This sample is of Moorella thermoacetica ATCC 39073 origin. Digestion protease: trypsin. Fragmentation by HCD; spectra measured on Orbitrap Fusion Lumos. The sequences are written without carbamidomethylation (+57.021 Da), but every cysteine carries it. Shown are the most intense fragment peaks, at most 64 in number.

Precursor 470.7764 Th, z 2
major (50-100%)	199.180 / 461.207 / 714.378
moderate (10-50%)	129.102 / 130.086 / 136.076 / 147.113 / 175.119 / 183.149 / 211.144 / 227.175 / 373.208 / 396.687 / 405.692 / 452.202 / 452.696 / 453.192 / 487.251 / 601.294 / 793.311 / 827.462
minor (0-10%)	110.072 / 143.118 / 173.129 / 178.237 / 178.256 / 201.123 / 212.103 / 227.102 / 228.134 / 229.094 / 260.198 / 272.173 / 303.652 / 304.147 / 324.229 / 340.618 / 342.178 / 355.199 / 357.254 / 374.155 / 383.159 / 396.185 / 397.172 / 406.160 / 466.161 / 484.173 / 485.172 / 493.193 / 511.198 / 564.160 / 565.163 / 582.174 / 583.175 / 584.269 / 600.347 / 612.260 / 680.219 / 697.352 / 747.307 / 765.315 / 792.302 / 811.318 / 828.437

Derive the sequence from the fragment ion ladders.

Taking the precursor at m/z 470.7764 with its charge of 2+, we get a neutral mass of 939.538 Da.

y ions, from the C-terminus, starting at water plus a proton (19.018):
y1 147.113: +128.095 = K
y3 373.208: +226.095 = a gap that could be E + P
y4 487.251: +114.043 = N
y5 601.294: +114.043 = N
y6 714.378: +113.084 = L/I
y7 827.462: +113.084 = L/I
The last y ion falls 113.08 short of MH+, which corresponds to L/I

These singly charged ions give only part of the sequence: LLLNN<gap 226.095>K. L = Leu or Ile.

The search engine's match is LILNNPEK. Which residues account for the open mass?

226.095 = PE (calculated 226.095)
Total: 939.539 Da calculated, 939.538 Da from the precursor.

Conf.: 99%
Assigned peaks: y1-H2O at 129.102, y1-NH3 at 130.086, y1 at 147.113, a2 at 199.180, int NP at 212.103, int PE at 227.102, b2 at 227.175, int LN at 228.134, int NN at 229.094, int LNN at 342.178, y3-H2O at 355.199, y3 at 373.208, y4 at 487.251, y5-NH3 at 584.269, y5 at 601.294, y6-NH3 at 697.352, y6 at 714.378, y7 at 827.462